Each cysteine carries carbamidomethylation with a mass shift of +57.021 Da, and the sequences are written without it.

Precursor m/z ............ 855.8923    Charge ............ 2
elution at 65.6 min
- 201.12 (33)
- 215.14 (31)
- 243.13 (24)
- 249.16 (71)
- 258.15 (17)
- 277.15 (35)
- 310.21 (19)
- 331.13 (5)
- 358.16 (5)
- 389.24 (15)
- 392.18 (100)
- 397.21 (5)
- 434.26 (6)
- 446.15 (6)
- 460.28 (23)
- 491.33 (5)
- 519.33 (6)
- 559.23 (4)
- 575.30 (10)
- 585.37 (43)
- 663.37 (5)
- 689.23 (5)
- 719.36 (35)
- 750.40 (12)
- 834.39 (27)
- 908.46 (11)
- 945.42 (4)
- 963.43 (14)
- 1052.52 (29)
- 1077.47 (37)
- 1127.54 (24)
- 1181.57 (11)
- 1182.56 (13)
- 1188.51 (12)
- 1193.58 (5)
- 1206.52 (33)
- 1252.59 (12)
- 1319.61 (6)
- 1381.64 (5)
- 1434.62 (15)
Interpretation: LYDIENEDGSDAIEK (confidence 0.99)
Modified residues: none
Calculated mass: 1709.7632 Da
Precursor error: +4.0 ppm
Intensity explained: 67%
Protein match: Complement C4 (LOC106573398, A0ABM3EVL7)
Location: 902-916
Taxon: Salmo salar
Measured neutral mass: 1709.770 Da
Order not shown by the fragments: L1-Y2, G9-S10, I13-K15
Peak labels: y3 at 389.24, y4 at 460.28, y5 at 575.30, y7 at 719.36, y8 at 834.39, y9 at 963.43, y10 at 1077.47, y11 at 1206.52, y12 at 1319.61, y13 at 1434.62, b2 at 277.15, b3 at 392.18, y2-H2O at 258.15, y9-H2O at 945.42, y11-H2O at 1188.51, a2 at 249.16, int. IE-CO at 215.14, int. IE at 243.13, int. GSDA at 331.13, int. DIE at 358.16

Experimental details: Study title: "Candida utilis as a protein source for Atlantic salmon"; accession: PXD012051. The biological material was derived from Salmo salar. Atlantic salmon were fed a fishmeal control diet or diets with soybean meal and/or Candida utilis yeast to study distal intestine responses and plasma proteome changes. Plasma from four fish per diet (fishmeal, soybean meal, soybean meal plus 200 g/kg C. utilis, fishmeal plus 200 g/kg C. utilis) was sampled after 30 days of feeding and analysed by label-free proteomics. Conditions of this sample: material: blood plasma. Peptides were generated by digestion with trypsin. Recorded on Q Exactive.